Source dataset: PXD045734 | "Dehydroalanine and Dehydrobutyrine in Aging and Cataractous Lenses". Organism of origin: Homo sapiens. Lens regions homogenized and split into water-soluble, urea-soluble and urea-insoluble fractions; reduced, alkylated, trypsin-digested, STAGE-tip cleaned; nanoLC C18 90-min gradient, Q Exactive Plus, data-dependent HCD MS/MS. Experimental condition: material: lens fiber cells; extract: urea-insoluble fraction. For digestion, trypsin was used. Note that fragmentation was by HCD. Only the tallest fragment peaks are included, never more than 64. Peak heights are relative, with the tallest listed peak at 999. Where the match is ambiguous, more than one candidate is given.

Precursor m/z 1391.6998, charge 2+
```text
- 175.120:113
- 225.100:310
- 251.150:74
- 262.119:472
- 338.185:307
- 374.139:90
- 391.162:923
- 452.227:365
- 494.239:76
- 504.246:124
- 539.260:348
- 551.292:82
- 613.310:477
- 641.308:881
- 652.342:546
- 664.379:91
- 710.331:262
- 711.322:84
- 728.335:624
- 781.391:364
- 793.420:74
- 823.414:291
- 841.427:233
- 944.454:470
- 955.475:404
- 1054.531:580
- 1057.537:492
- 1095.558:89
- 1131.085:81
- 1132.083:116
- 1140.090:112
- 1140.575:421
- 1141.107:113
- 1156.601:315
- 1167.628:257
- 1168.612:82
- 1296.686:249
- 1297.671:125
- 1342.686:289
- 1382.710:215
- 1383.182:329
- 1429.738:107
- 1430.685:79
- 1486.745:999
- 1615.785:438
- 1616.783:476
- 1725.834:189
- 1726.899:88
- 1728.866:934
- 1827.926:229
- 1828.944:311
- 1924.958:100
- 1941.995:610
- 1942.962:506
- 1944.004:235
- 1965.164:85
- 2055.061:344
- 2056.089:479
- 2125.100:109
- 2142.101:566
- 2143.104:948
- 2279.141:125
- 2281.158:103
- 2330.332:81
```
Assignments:
  175.12 y1 +R
  338.19 y2 +Y
  452.23 y3 +N
  539.26 y4 +S
  652.34 y5 +L
  781.39 y6 +E
  944.45 y7 +Y
  1057.54 y8 +L
  1156.60 y9 +V
  1342.69 y10 +W
  1429.74 y11 +S
  1486.75 y12 +G
  1615.79 y13 +E
  1728.87 y14 +L
  1827.93 y15 +V
  1942.00 y16 +N
  2055.06 y17 +L
  2142.10 y18 +S
  2279.14 y19 +H
  1140.09 y19(2+)
  262.12 b2 +FN
  391.16 b3 +E
  504.25 b4 +I
  641.31 b5 +H
  728.34 b6 +S
  841.43 b7 +L
  955.48 b8 +N
  1054.53 b9 +V
  1167.63 b10 +L
  1725.83 b15
  1924.96 y16-17
  2125.10 y18-17
  1131.09 y19-18(2+)
  374.14 b3-17
  710.33 b6-18
  711.32 b6-17
  823.41 b7-18
  613.31 a5
  1382.71 parent-18(2+)
  1383.18 parent-17(2+)
  225.10 int HS
  251.15 int IH
  494.24 int NEIH
  1616.78 y13 13C
  1828.94 y15 13C
  2143.10 y18 13C
Candidate sequences:
#1 FNEIHSLNVLEGSWVLYELSNYR | 99%
Mods: none
Formula: C128H188N32O38
Calculated monoisotopic mass: 2781.3762 Da
Precursor mass error: +3.2 ppm
Bond coverage: 21 of 22
Source protein: Gamma-crystallin D (CRYGD, P07320)
Species: Homo sapiens
Residues the ladder does not order: F1-N2